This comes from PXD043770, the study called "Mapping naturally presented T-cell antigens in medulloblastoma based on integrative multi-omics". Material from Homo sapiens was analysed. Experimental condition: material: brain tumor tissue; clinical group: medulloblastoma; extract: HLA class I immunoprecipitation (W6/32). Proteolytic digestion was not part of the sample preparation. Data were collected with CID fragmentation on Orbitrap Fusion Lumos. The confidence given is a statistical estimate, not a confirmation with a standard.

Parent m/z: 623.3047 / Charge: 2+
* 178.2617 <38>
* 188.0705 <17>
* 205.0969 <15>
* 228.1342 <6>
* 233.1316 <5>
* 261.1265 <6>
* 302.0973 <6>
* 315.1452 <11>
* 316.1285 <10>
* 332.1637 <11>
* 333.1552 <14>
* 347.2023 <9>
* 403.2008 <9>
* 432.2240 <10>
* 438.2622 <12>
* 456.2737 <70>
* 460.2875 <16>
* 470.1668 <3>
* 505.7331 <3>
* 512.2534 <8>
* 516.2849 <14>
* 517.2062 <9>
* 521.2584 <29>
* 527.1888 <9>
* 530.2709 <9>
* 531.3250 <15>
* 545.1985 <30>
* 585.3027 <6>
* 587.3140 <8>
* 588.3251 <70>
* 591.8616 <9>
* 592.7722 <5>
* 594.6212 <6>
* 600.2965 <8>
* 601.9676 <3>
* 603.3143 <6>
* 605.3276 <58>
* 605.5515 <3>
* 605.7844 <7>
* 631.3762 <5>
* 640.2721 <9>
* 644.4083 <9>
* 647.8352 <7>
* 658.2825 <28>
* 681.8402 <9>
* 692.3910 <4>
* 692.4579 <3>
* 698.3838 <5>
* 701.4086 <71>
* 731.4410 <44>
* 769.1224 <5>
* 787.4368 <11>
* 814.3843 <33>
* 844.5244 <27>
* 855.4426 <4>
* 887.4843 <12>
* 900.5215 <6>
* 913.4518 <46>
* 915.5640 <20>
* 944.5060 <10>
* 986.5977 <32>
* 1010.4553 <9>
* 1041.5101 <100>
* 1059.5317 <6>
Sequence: GEDGWIRVQW 0.99
PTMs: none
Elemental formula: C57H80N16O16
Monoisotopic mass: 1244.5938 Da
Precursor error: +0.8 ppm
Share of listed intensity explained: 57%
Neutral mass: 1244.595 Da
Peak identities:
- 205.10: y1
- 333.16: y2
- 432.22: y3
- 588.33: y4
- 701.41: y5
- 887.48: y6
- 944.51: y7
- 1059.53: y8
- 530.27: y8++
- 302.10: b3
- 545.20: b5
- 658.28: b6
- 814.38: b7
- 913.45: b8
- 1041.51: b9
- 521.26: b9++
- 315.15: y2-H2O
- 316.13: y2-NH3
- 527.19: b5-H2O
- 640.27: b6-H2O
- 512.25: b9-H2O++
- 517.21: a5
- 228.13: VQ internal
- 456.27: WIR internal